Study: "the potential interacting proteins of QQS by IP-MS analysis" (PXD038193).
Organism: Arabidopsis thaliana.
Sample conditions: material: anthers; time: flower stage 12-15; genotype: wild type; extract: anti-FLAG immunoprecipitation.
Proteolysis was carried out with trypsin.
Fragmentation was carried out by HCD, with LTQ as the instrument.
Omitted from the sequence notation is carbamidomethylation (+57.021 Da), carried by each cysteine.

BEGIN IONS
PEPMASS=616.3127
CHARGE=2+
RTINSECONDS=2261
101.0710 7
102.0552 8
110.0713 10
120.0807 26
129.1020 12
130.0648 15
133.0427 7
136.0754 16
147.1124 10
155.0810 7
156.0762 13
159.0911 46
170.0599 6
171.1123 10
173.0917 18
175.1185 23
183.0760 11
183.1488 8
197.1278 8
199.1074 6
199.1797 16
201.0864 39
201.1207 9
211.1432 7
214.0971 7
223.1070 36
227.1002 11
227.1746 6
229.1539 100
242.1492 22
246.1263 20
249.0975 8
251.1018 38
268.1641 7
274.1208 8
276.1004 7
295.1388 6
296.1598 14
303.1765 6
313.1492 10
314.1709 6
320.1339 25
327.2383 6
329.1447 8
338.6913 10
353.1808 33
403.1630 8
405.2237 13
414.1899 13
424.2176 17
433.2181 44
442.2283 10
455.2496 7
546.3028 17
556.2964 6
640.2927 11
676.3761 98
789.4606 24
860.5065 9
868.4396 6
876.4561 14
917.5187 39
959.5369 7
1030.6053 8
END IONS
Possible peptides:
#1 SYLPSQTPEPL (confidence 0.99)
Modified residues: none | Theoretical neutral mass: 1230.6132 Da | Mass error: -1.9 ppm | Intensity explained: 21% | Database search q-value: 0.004 | Neutral mass: 1230.611 Da | Specificity: one end was not made by the enzyme | Residues whose order the peaks leave open: S1-Y2, P4-Q6, P8-E9, P10-L11
What each peak is: 229.1539 [y2 +PL]; 455.2496 [y4 +PE]; 556.2964 [y5 +T]; 868.4396 [y8 +PSQ]; 251.1018 [b2 +SY]; 211.1432 [y2-H2O]; 223.1070 [a2]; 101.0710 [immonium Q]; 102.0552 [immonium E]; 136.0754 [immonium Y]